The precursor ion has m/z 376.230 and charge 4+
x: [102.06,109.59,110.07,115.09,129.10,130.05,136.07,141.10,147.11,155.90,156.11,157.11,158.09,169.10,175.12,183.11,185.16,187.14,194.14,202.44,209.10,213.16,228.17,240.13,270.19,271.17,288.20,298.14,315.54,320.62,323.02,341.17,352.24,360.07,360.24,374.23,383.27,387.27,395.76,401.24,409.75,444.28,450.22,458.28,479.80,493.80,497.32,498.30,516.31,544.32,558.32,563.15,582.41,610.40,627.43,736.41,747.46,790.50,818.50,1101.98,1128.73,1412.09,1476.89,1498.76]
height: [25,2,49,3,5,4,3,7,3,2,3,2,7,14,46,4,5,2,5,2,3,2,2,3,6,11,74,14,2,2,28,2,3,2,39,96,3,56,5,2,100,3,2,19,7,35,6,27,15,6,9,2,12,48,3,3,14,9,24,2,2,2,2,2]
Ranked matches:
- RLINLHAPAEVLR [99%]
Elemental formula: C67H116N22O17
Explained intensity: 83%
Explained peaks: 409.75: b7(2+), 374.23: b6(2+), 288.20: y2, 387.27: y3, 110.07: imm. H, 610.40: b5, 175.12: y1, 493.80: b9(2+), 498.30: y4-H2O, 102.06: imm. E, 818.50: b7, 458.28: b8(2+), 516.31: y4, 298.14: int(PAE), 747.46: b6, 169.10: int(AP), 582.41: a5, 271.17: y2-NH3, 558.32: b10(2+), 790.50: a7, 141.10: int(AP-CO), 158.09: y1-NH3, 497.32: b4, 270.19: b2, 185.16: int(VL-CO), 194.14: y3(2+), 383.27: b3, 209.10: int(HA), 240.13: int(APA), 157.11: y1-H2O, 213.16: int(VL), 401.24: b7-NH3(2+)

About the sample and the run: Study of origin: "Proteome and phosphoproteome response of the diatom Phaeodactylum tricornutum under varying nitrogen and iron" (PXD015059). Proteolytic enzyme: trypsin. Spectra from LTQ Orbitrap Velos.